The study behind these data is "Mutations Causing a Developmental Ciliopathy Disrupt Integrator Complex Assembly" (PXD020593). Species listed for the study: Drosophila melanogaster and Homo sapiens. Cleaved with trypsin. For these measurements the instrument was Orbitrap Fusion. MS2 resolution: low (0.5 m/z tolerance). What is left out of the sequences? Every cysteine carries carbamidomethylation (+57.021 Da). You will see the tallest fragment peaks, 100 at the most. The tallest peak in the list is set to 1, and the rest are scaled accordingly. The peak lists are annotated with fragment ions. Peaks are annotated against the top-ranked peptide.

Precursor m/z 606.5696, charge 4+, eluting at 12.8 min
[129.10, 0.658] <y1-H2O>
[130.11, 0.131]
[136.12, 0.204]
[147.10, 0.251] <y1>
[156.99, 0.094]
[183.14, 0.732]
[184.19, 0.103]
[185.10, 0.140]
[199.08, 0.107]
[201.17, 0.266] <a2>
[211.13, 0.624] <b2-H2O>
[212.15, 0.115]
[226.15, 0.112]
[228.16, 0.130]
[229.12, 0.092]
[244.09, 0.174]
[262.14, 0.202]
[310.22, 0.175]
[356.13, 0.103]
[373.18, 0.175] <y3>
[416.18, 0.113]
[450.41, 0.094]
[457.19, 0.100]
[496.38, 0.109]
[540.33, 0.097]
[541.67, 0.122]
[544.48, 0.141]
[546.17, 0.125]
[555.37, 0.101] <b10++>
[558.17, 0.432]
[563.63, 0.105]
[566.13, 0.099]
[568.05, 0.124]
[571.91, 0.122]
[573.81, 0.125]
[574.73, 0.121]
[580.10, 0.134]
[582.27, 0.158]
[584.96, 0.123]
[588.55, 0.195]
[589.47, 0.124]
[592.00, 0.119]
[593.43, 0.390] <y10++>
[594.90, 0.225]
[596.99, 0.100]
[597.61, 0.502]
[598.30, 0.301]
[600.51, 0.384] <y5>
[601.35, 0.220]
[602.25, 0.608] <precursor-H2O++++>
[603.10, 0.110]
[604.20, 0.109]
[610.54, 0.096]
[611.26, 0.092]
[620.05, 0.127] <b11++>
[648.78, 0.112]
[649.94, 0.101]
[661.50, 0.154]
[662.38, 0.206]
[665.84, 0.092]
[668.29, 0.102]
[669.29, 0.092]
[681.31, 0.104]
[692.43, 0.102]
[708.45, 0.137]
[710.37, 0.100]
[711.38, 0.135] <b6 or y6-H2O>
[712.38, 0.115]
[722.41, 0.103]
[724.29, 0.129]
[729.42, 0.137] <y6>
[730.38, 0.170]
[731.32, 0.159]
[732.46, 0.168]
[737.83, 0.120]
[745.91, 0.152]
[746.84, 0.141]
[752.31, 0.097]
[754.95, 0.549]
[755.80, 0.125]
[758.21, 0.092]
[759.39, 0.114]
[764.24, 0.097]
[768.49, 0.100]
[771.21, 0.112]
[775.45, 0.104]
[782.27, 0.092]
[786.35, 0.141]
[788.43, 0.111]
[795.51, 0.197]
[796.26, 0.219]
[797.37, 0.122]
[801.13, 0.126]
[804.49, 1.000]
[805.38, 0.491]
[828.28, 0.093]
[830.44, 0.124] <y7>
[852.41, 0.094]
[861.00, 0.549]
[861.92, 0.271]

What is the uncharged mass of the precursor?
2422.249 Da, calculated as (m/z − 1.00728) × 4.

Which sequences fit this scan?
EVEKKPVAEVEPEETEVKPEK (99%)

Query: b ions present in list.
b10 and b11.